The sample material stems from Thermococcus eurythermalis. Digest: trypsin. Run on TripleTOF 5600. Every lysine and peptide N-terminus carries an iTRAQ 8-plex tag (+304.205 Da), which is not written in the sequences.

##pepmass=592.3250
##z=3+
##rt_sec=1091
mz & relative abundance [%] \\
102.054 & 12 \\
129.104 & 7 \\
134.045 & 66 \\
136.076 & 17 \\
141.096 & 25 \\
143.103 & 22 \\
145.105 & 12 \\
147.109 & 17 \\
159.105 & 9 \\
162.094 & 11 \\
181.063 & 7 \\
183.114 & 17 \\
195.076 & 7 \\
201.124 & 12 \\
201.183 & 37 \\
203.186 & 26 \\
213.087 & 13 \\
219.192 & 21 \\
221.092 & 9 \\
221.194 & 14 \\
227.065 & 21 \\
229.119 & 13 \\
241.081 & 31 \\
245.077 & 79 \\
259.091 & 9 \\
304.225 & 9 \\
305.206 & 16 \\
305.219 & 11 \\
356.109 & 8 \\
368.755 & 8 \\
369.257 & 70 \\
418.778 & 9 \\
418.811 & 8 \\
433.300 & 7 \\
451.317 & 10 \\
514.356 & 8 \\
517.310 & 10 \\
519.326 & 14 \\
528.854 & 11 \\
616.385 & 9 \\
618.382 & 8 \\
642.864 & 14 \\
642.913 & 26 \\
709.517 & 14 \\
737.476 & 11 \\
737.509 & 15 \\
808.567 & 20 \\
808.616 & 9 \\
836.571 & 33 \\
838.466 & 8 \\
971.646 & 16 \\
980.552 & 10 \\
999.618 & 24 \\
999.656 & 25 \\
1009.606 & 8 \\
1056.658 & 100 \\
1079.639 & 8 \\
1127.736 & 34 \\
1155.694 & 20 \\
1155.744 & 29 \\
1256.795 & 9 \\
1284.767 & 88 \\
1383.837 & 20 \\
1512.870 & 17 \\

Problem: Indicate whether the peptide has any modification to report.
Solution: No reportable modification.

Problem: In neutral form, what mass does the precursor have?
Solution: 1773.953 Da, where the mass equals 3 times (m/z − 1.00728).

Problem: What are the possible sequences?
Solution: KVYGVEVEED [99%]

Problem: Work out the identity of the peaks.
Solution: y1 = 134.045; b1 = 737.509; b1^2 = 369.257; b2 = 836.571; b2^2 = 418.778; b3 = 999.656; b4 = 1056.658; b5 = 1155.744; b6 = 1284.767; b7 = 1383.837; b8 = 1512.870; y2-18 = 245.077; a1 = 709.517; a2 = 808.567; a3 = 971.646; a5 = 1127.736; internal VE-28 = 201.124; internal YG = 221.092; internal VE = 229.119; internal EE-18 = 241.081; internal EE = 259.091; imm E = 102.054; imm Y = 136.076; tag ion = 305.206

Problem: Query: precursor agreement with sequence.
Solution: Calculated m/z: 592.3276; error: -4.4 ppm.

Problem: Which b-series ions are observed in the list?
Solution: b1, b2, b3, b4, b5, b6, b7 and b8.

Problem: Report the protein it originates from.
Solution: Metal-dependent hydrolase (TEU_04710, A0A097QT83), residues 273 to 282.